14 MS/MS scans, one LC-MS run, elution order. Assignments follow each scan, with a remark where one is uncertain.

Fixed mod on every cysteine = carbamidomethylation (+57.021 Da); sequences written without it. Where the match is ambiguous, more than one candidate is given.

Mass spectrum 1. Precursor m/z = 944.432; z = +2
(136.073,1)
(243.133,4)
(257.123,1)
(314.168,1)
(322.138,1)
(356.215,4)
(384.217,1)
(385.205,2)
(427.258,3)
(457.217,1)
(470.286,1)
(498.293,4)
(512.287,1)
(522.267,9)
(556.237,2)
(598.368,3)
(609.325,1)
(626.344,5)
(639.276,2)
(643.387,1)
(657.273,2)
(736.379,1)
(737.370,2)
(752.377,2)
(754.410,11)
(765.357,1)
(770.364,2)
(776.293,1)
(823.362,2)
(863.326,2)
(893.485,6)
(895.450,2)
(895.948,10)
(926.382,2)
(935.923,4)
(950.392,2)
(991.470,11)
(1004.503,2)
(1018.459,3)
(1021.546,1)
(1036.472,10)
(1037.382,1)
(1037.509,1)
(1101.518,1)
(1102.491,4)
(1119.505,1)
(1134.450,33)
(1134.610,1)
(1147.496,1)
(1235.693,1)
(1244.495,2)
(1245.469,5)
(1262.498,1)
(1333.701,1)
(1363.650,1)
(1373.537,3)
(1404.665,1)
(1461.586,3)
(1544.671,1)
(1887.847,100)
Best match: LELAAQQPSSSSS[+79.9663]PSYR (confidence 80%) or LELAAQQPSSSS[+79.9663]SPSYR (confidence 15%)
Localization is not certain.
Observed mass: 1886.849 Da
Ion assignments, taking the likeliest candidate: immonium Y = 136.073, b2 = 243.133, internal-ELA = 314.168, b3 = 356.215, internal-ELAA = 385.205, b4 = 427.258, b5 = 498.293, y4 = 522.267, b6-NH3 = 609.325, b6 = 626.344, b7-NH3 = 737.370, b7 = 754.410, y7-H3PO4 = 765.357, y6 = 776.293, y15^2 = 823.362, y7 = 863.326, precursor-H3PO4^2 = 895.450, precursor-NH3^2 = 935.923, y10-H3PO4 = 1036.472, y9 = 1037.382, y10 = 1134.450, y11-H2O = 1244.495, y11-NH3 = 1245.469, y11 = 1262.498, y13-H3PO4 = 1363.650, y12-NH3 = 1373.537, y13 = 1461.586, precursor = 1887.847

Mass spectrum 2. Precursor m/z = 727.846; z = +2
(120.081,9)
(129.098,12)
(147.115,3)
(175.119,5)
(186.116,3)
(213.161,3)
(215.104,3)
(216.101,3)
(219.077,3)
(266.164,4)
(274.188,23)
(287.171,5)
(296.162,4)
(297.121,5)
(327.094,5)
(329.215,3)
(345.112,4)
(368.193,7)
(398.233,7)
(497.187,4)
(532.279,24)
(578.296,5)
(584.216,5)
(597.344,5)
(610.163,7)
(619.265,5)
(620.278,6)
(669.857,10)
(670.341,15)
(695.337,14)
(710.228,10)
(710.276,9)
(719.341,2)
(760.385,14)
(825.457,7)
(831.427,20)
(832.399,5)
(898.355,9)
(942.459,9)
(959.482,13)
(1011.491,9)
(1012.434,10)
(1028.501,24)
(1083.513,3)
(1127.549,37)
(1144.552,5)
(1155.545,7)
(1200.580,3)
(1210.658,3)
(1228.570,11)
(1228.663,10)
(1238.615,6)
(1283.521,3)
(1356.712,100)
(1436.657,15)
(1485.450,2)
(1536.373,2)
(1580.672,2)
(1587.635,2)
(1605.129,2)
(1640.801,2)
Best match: KTVS[+79.9663]QALDEEVR (confidence 98%)
Chemical formula: C57H100N17O25P; Observed mass: 1453.677 Da
Ion assignments: y1 = 175.119, y2 = 274.188, b3 = 329.215, y4 = 532.279, b6-H3PO4 = 597.344, precursor-NH3^2 = 719.341, y6 = 760.385, b8-H3PO4 = 825.457, y7 = 831.427, y8-NH3 = 942.459, y8 = 959.482, y9-H3PO4 = 1028.501

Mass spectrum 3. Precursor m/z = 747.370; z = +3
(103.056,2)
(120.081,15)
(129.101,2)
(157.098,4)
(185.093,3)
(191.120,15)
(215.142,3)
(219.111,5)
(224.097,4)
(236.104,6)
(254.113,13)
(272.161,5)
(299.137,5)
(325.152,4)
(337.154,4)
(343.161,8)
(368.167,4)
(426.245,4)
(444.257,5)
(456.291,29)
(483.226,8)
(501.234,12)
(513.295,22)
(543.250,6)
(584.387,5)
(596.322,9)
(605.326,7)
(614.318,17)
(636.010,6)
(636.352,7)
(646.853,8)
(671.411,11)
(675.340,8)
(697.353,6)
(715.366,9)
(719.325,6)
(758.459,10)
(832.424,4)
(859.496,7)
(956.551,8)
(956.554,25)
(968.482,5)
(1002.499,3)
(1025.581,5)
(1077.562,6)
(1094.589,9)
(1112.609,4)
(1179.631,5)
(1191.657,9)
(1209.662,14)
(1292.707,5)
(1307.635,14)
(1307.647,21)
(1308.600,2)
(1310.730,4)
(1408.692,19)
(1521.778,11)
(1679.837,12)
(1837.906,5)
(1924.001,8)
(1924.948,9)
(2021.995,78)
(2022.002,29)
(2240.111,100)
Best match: AFPSSASAITPSS[+79.9663]PTSSKPALR (confidence 98%)
Chemical formula: C94H155N26O35P; Observed mass: 2239.088 Da
Ion assignments: immonium F = 120.081, internal-PS-CO = 157.098, internal-PS = 185.093, a2 = 191.120, b2 = 219.111, internal-SAI = 272.161, internal-PSSA = 343.161, y4 = 456.291, internal-PSSASA = 501.234, y10-H3PO4^2 = 513.295, b6-H2O = 543.250, y5 = 584.387, y12-H3PO4^2 = 605.326, y6 = 671.411, b8 = 719.325, y7 = 758.459, b9 = 832.424, y8 = 859.496, y9 = 956.554, y20-H2O^2 = 1002.499, y10-H3PO4 = 1025.581, y11-H3PO4 = 1112.609, y12-H3PO4 = 1209.662, y12 = 1307.635, y13-H3PO4 = 1310.730, y13 = 1408.692, y14 = 1521.778, y16 = 1679.837, y18 = 1837.906, y20-H3PO4 = 1924.001, y19 = 1924.948, y20 = 2021.995

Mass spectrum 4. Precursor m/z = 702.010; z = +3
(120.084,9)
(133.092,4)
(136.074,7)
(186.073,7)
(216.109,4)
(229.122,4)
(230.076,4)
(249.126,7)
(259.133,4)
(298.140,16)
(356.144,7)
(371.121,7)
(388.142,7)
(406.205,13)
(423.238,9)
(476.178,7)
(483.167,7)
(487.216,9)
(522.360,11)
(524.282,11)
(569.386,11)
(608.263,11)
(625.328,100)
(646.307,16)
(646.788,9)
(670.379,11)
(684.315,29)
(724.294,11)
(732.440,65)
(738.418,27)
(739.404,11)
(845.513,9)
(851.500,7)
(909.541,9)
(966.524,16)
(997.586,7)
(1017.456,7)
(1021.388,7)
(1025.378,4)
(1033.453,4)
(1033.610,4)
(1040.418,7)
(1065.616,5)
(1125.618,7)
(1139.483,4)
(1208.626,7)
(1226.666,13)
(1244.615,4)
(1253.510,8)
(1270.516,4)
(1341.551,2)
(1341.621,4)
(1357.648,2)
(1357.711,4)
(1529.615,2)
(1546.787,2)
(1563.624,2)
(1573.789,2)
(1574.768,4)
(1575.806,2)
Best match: DTVSQTDYEVDLITTFTR (confidence 90%)
Chemical formula: C91H142N22O35; Observed mass: 2103.008 Da
Ion assignments: immonium Y = 136.074, b3-H2O = 298.140, y3-NH3 = 406.205, y3 = 423.238, y4 = 524.282, y5 = 625.328, y6 = 738.418, y7 = 851.500, y8 = 966.524, b11 = 1253.510, y11 = 1357.711, y13 = 1573.789

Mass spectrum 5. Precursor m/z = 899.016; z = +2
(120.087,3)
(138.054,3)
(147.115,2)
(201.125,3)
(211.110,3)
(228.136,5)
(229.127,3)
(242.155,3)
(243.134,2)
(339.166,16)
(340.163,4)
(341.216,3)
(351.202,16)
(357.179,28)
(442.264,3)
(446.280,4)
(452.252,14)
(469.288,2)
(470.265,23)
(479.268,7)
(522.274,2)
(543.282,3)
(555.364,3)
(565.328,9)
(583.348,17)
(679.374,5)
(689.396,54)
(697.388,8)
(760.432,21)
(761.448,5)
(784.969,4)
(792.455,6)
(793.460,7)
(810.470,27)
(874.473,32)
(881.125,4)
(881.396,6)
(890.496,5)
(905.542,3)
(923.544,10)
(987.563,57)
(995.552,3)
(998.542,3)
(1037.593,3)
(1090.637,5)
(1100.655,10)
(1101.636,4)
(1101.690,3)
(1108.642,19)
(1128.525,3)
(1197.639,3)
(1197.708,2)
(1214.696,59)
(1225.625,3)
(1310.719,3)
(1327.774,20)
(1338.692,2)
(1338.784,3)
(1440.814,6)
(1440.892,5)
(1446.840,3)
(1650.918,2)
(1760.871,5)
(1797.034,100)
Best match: EVQLINIINAPLQGFK (confidence 99%)
Chemical formula: C83H137N21O23; Observed mass: 1796.017 Da
Ion assignments: y1 = 147.115, a2 = 201.125, b2-H2O = 211.110, internal-VQ = 228.136, b3-H2O = 339.166, internal-VQL = 341.216, y3 = 351.202, b3 = 357.179, a4 = 442.264, b4-H2O = 452.252, b4 = 470.265, y4 = 479.268, b5-H2O = 565.328, b5 = 583.348, b6-H2O = 679.374, y6 = 689.396, b6 = 697.388, y7 = 760.432, y14^2 = 784.969, b7-H2O = 792.455, b7-NH3 = 793.460, b7 = 810.470, y8 = 874.473, precursor-NH3^2 = 890.496, b8-H2O = 905.542, b8 = 923.544, y9 = 987.563, b9 = 1037.593, b10-H2O = 1090.637, y10 = 1100.655, b10 = 1108.642, y11-NH3 = 1197.639, y11 = 1214.696, y12 = 1327.774, b13 = 1446.840, b15 = 1650.918, precursor = 1797.034

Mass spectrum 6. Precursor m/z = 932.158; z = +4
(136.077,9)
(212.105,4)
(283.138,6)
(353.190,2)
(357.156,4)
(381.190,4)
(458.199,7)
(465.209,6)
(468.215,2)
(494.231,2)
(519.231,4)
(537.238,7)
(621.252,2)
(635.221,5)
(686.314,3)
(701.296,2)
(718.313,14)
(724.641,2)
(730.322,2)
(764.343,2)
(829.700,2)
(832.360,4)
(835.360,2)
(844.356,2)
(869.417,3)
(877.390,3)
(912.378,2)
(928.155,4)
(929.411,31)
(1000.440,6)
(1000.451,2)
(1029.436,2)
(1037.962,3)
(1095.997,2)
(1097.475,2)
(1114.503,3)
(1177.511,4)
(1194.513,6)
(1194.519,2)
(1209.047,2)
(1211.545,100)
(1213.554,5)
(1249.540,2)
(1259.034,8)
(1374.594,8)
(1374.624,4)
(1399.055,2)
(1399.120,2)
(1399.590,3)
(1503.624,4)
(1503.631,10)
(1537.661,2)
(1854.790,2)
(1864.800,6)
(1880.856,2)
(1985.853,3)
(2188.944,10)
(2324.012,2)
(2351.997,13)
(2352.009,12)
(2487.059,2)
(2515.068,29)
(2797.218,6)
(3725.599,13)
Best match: TAAHSS[+79.9663]PPRGPSYNPSTGGTANYYPNAPNPYTSNH (confidence 95%)
Chemical formula: C158H226N47O57P; Observed mass: 3724.603 Da
Ion assignments: immonium Y = 136.077, internal-NP = 212.105, internal-PNA = 283.138, y3 = 357.156, b4 = 381.190, y4 = 458.199, y8^2 = 465.209, b5 = 468.215, b6-H3PO4 = 537.238, y5 = 621.252, b6 = 635.221, y6-NH3 = 701.296, y6 = 718.313, b22^3 = 730.322, y7 = 832.360, b16-H2O^2 = 835.360, b16^2 = 844.356, y8-NH3 = 912.378, y8 = 929.411, y9 = 1000.451, b21-NH3^2 = 1029.436, b21^2 = 1037.962, y10-NH3 = 1097.475, y10 = 1114.503, y11-NH3 = 1194.519, b24-H3PO4^2 = 1209.047, y11 = 1211.545, b24-NH3^2 = 1249.540, y12 = 1374.594, b27^2 = 1399.120, b14 = 1503.631, y13 = 1537.661, y17 = 1880.856, b20-H2O = 1985.853, b22 = 2188.944, a23 = 2324.012, b23 = 2352.009, b24 = 2515.068, b27 = 2797.218, precursor = 3725.599

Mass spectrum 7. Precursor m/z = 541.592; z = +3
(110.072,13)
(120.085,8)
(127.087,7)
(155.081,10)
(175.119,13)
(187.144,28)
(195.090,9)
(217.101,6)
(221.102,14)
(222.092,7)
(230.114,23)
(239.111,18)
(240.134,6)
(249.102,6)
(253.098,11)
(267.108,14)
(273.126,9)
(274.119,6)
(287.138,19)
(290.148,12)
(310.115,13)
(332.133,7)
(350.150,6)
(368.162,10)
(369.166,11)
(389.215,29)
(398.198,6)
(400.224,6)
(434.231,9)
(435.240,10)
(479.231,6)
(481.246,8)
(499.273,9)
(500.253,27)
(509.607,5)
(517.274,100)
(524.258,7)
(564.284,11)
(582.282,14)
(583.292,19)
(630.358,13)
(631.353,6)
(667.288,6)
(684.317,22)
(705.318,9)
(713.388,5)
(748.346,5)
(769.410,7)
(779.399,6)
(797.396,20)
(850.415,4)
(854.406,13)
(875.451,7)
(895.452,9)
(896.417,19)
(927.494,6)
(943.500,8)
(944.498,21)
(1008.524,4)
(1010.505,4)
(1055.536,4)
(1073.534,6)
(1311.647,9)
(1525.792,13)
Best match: TLTHEPS[+79.9663]FIQVDR (confidence 85%) or T[+79.9663]LTHEPSFIQVDR (confidence 5%) or TLT[+79.9663]HEPSFIQVDR (confidence 5%)
Localization is not certain.
Chemical formula: C68H108N19O25P; Observed mass: 1621.754 Da
Ion assignments, taking the likeliest candidate: immonium H = 110.072, y1 = 175.119, a2 = 187.144, y2 = 290.148, y3 = 389.215, b4-H2O = 435.240, y4-NH3 = 500.253, y4 = 517.274, b5-H2O = 564.284, b5 = 582.282, y5 = 630.358, y8-H3PO4 = 943.500, b9-H3PO4 = 1008.524

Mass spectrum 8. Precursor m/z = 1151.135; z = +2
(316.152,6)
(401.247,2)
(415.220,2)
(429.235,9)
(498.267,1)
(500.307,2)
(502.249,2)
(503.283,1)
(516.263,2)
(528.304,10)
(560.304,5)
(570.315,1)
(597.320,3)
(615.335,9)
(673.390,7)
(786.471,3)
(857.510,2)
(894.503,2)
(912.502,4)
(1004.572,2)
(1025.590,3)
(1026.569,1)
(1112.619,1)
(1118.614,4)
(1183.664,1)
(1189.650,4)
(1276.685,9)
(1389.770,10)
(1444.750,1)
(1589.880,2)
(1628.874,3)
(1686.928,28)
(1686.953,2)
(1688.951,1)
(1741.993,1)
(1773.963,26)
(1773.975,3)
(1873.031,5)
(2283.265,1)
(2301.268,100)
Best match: SDIIVSPSILSANFAILGDQIK (confidence 99%)
Chemical formula: C104H173N25O33; Observed mass: 2300.255 Da
Ion assignments: b3 = 316.152, b4 = 429.235, a5 = 500.307, y4 = 503.283, b5 = 528.304, y5 = 560.304, b6-H2O = 597.320, b6 = 615.335, y6 = 673.390, y7 = 786.471, y8 = 857.510, b9-H2O = 894.503, b9 = 912.502, y9 = 1004.572, b10 = 1025.590, b11 = 1112.619, y10 = 1118.614, b12 = 1183.664, y11 = 1189.650, y12 = 1276.685, y13 = 1389.770, b14 = 1444.750, y15 = 1589.880, b16 = 1628.874, y16 = 1686.953, b17 = 1741.993, y17 = 1773.975, y18 = 1873.031, precursor = 2301.268

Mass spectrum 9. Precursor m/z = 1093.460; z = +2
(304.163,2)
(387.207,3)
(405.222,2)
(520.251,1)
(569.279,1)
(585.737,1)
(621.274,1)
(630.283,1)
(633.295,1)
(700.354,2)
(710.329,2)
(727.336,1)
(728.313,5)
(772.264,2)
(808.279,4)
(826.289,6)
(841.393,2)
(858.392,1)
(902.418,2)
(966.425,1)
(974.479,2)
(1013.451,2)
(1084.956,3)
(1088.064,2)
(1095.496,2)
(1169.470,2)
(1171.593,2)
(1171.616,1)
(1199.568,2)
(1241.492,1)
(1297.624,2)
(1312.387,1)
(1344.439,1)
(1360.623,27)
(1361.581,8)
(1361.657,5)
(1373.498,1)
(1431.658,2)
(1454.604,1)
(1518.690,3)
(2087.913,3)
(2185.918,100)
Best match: ASGS[+79.9663]PSTSAPPAEM[+15.9949]WLTDER (confidence 70%) or AS[+79.9663]GSPSTSAPPAEM[+15.9949]WLTDER (confidence 15%)
Localization is not certain.
Observed mass: 2184.905 Da
Ion assignments, taking the likeliest candidate: y2 = 304.163, b9-H3PO4 = 728.313, b9-H2O = 808.279, b9 = 826.289, y16^2 = 902.418, y7 = 966.425, precursor-NH3^2 = 1084.956, y8 = 1095.496, y10-CH4SO = 1199.568, y11 = 1360.623, y12 = 1431.658, y13 = 1518.690, precursor = 2185.918

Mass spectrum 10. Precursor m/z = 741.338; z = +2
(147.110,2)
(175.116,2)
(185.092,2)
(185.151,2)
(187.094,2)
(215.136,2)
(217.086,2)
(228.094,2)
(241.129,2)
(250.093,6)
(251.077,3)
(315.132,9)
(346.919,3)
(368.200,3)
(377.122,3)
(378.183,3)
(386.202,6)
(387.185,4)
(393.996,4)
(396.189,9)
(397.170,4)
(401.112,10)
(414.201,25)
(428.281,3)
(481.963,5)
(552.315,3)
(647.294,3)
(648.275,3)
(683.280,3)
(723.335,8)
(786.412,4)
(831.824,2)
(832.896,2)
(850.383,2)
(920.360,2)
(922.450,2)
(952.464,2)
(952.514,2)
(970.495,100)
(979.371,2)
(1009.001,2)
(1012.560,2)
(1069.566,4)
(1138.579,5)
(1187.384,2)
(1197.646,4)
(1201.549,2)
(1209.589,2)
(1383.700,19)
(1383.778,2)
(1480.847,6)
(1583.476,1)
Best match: SSAS[+79.9663]VPSFSTYLR (confidence 85%) or S[+79.9663]SASVPSFSTYLR (confidence 5%)
Localization is not certain.
Chemical formula: C62H97N16O24P; Observed mass: 1480.661 Da
Ion assignments, taking the likeliest candidate: y1 = 175.116, internal-PS = 185.092, b3-H2O = 228.094, b4-H3PO4 = 315.132, b5-H3PO4 = 414.201, y4 = 552.315, y6 = 786.412, y8 = 970.495, y9 = 1069.566, y10-H3PO4 = 1138.579

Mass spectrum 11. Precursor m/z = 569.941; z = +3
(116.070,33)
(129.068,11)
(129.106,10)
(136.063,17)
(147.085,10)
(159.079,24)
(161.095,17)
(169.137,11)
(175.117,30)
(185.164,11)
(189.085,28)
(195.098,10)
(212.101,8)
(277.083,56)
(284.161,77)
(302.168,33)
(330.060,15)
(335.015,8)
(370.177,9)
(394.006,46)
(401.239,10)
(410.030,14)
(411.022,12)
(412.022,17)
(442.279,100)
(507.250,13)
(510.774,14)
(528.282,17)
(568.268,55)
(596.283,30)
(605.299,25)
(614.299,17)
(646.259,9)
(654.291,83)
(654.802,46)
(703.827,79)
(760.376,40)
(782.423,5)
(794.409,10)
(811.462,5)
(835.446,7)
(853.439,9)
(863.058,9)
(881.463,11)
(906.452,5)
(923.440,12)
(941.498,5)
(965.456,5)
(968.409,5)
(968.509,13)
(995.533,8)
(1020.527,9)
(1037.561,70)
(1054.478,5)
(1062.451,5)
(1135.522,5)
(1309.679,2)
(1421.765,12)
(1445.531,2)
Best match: STLVGDPEGSRS[+79.9663]PVAR (confidence 75%) or STLVGDPEGS[+79.9663]RSPVAR (confidence 10%)
Localization is not certain.
Observed mass: 1706.801 Da
Ion assignments, taking the likeliest candidate: a2 = 161.095, y1 = 175.117, b2 = 189.085, b3-H2O = 284.161, b3 = 302.168, b4 = 401.239, y4 = 442.279, y14^3 = 507.250, y10^2 = 568.268, y12-H3PO4^2 = 605.299, y12^2 = 654.291, y13^2 = 703.827, y14^2 = 760.376, y8-H3PO4 = 811.462, y10-H3PO4 = 1037.561, y10 = 1135.522, y14-H3PO4 = 1421.765

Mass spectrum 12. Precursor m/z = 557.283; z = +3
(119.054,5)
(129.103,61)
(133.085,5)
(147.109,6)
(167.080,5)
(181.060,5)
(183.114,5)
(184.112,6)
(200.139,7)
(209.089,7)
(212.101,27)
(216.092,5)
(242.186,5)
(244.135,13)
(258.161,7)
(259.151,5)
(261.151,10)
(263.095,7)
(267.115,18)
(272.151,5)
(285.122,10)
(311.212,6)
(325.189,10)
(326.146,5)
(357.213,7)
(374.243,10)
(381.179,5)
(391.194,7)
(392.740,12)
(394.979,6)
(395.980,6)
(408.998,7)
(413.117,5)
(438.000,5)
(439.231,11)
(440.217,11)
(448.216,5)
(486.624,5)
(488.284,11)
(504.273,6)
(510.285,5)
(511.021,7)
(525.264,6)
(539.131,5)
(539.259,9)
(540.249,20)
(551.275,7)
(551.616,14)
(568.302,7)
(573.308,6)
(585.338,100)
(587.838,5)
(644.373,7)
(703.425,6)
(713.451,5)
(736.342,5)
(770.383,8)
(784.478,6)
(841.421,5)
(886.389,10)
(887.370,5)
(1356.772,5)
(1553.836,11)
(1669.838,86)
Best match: NT[+79.9663]SIKFDAKPNINK (confidence 65%) or NTS[+79.9663]IKFDAKPNINK (confidence 35%)
Localization is not certain.
Observed mass: 1668.827 Da
Ion assignments, taking the likeliest candidate: y1-H2O = 129.103, y2 = 261.151, b3-H3PO4 = 285.122, internal-PNI = 325.189, y6^2 = 357.213, y3 = 374.243, y7^2 = 392.740, internal-PNIN = 439.231, y4 = 488.284, precursor-H2O^3 = 551.275, precursor-NH3^3 = 551.616, y5-NH3 = 568.302, y5 = 585.338, y10^2 = 587.838, y11^2 = 644.373, y7 = 784.478, y12-H2O = 1356.772, precursor = 1669.838

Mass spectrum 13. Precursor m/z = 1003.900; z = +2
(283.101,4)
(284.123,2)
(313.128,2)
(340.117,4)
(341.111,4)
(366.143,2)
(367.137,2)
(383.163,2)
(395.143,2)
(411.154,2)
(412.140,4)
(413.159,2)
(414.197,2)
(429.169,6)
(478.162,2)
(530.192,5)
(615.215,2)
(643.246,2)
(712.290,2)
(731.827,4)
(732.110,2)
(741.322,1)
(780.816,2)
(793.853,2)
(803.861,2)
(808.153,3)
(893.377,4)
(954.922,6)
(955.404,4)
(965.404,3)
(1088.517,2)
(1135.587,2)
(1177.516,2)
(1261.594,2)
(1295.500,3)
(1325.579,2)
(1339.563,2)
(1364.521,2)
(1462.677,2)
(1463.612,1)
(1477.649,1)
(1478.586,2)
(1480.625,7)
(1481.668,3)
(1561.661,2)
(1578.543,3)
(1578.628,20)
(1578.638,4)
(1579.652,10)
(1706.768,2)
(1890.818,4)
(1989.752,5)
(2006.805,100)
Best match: EGNGAPGEDSEASYLKSS[+79.9663]E (confidence 45%) or EGNGAPGEDSEASYLKS[+79.9663]SE (confidence 40%)
Localization is not certain.
Observed mass: 2005.785 Da
Ion assignments, taking the likeliest candidate: b3-H2O = 283.101, internal-PGE = 284.123, b4-NH3 = 341.111, b5-H2O = 411.154, b5-NH3 = 412.140, b5 = 429.169, y4 = 530.192, b8 = 712.290, y14-H2O^2 = 780.816, y7 = 893.377, precursor-H3PO4^2 = 954.922, y11 = 1295.500, b14 = 1364.521, y14-H3PO4 = 1480.625, y14 = 1578.628

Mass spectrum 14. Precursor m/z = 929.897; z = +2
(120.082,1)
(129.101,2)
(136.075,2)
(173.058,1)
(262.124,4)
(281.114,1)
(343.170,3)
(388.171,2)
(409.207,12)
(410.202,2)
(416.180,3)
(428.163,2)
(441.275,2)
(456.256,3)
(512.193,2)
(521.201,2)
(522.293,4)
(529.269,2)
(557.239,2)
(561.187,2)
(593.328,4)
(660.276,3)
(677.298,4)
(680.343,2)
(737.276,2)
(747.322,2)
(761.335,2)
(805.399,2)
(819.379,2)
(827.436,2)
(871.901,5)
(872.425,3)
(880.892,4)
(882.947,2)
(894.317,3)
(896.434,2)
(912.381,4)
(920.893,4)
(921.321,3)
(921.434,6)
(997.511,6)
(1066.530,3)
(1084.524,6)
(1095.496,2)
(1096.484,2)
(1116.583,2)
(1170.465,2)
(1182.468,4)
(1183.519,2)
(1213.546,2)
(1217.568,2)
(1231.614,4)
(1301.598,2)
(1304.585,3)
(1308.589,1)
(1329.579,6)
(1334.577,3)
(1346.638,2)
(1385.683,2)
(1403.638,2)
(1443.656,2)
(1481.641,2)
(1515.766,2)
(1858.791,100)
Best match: GVDGSNFSTS[+79.9663]FSAIFDK (confidence 50%) or GVDGSNFST[+79.9663]SFSAIFDK (confidence 40%)
Localization is not certain.
Observed mass: 1857.779 Da
Ion assignments, taking the likeliest candidate: immonium F = 120.082, a2 = 129.101, y3 = 409.207, b5 = 416.180, y4 = 522.293, y5 = 593.328, b7 = 677.298, y7 = 827.436, precursor-H3PO4^2 = 880.892, y8-H3PO4 = 896.434, precursor-H2O^2 = 920.893, y9-H3PO4 = 997.511, y10-H3PO4 = 1084.524, y9 = 1095.496, y11-H3PO4 = 1231.614, y11 = 1329.579, precursor = 1858.791

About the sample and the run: Sample conditions: organism: Physcomitrella patens. Cleaved with trypsin. The experiment used TripleTOF 5600 as its mass spectrometer.